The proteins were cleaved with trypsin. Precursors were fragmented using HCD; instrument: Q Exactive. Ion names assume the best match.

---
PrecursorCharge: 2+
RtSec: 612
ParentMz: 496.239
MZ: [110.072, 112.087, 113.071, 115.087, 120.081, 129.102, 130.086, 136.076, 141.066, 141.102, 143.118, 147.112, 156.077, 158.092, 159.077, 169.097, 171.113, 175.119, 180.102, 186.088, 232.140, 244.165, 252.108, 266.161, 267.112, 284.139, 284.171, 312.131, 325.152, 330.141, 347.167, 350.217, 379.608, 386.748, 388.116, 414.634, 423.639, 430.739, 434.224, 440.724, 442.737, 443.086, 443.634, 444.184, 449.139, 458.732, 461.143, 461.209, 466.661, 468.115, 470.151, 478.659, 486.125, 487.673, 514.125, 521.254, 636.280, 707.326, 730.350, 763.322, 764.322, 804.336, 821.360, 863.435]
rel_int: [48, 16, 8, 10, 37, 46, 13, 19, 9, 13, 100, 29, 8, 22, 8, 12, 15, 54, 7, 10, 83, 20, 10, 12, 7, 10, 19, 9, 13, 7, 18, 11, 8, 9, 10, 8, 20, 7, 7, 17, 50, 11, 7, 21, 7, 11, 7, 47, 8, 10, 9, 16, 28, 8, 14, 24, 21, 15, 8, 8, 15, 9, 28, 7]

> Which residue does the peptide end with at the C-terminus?
Lysine [K].

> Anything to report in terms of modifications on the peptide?
No, there is none to report.

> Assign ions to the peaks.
[(147.112, "y(1) +K"), (434.224, "y(4) +GTE"), (521.254, "y(5) +S"), (636.280, "y(6) +D"), (707.326, "y(7) +A"), (821.360, "y(8) +N"), (171.113, "b(2) +GI"), (129.102, "y(1)-H2O"), (130.086, "y(1)-NH3"), (804.336, "y(8)-NH3"), (143.118, "a(2)")]

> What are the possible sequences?
GINADSGTEK
Chance of being right: 0.99

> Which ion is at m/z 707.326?
The ion at m/z 707.326 is y(7), corresponding to the last 7 residues (ADSGTEK), charge 1+.